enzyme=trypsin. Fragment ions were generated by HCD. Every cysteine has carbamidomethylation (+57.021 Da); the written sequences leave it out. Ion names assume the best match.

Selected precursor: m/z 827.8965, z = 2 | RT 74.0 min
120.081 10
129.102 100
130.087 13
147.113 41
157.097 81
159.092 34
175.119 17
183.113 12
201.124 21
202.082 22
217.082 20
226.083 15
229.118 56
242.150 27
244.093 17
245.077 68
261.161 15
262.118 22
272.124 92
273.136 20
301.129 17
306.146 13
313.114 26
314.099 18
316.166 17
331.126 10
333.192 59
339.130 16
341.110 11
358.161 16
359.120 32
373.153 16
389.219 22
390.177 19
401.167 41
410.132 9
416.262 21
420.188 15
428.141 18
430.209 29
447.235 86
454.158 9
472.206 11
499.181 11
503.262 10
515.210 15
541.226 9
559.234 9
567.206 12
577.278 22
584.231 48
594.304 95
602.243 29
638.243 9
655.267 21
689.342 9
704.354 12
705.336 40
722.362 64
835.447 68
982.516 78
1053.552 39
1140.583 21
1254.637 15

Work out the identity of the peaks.
F immonium: 120.081
a1: 129.102
y1-NH3: 130.087
y1: 147.113
b1: 157.097
W immonium: 159.092
internal NS: 202.082
internal DE-CO: 217.082
internal EN-H2O: 226.083
internal LQ: 242.150
internal EN: 244.093
internal DE: 245.077
internal FL: 261.161
internal FN: 262.118
b2: 272.124
internal NW-CO: 273.136
internal NW: 301.129
internal SAF: 306.146
internal ENS-H2O: 313.114
y2-NH3: 316.166
internal ENS: 331.126
y2: 333.192
internal DEN-H2O: 341.110
internal DEN: 359.120
internal FLQ: 389.219
internal QFN: 390.177
b3: 401.167
internal NSAF: 420.188
y3-NH3: 430.209
y3: 447.235
internal LQFN: 503.262
b4: 515.210
y4-NH3: 577.278
b5-H2O: 584.231
y4: 594.304
b5: 602.243
b6-H2O: 655.267
y5-NH3: 705.336
y5: 722.362
y6: 835.447
y7: 982.516
y8: 1053.552
y9: 1140.583
y10: 1254.637

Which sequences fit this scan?
(+43.01)-LDENSAFLQFNWK (near certain, 99%)

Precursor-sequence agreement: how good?
Calculation gives m/z 827.8966, hence an error of -0.2 ppm.

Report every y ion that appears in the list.
y1, y2, y3, y4, y5, y6, y7, y8, y9 and y10.